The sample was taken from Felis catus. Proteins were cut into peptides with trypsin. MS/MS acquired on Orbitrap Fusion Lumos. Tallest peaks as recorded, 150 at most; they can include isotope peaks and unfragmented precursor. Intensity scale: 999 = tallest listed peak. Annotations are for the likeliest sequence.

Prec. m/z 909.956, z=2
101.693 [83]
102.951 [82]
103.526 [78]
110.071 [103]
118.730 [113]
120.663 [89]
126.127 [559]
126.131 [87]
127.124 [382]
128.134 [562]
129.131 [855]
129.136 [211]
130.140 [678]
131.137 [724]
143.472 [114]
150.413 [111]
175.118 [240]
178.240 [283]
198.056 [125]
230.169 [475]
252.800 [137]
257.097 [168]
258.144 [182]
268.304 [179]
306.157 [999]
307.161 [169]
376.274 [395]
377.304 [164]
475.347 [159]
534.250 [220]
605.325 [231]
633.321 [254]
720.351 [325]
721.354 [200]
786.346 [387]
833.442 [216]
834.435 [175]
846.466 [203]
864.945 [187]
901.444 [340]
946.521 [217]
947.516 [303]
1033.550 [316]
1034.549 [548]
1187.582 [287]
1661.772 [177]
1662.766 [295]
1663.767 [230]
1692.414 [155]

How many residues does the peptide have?
A total of 16 residues.

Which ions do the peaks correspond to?
y1 +R at 175.118; y2 +M at 306.157; y8 at 786.346; b3 +[TMT6plex]-GSC[Carbamidomethyl] at 534.250; b4 +V at 633.321; b5 +S at 720.351; b6 +L at 833.442; b7 +L at 946.521; b8 +S at 1033.550; a4 at 605.325; precursor-NH3^2 at 901.444; whole tag at 230.169; reporter ion at 126.127; reporter ion at 126.131; reporter ion at 127.124; reporter ion at 128.134; reporter ion at 129.131; reporter ion at 129.136; reporter ion at 130.140; reporter ion at 131.137; y2 isotope at 307.161; b5 isotope at 721.354

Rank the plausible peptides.
- [TMT6plex]-GSC[Carbamidomethyl]VSLLSPGPGGDMR, probability 99%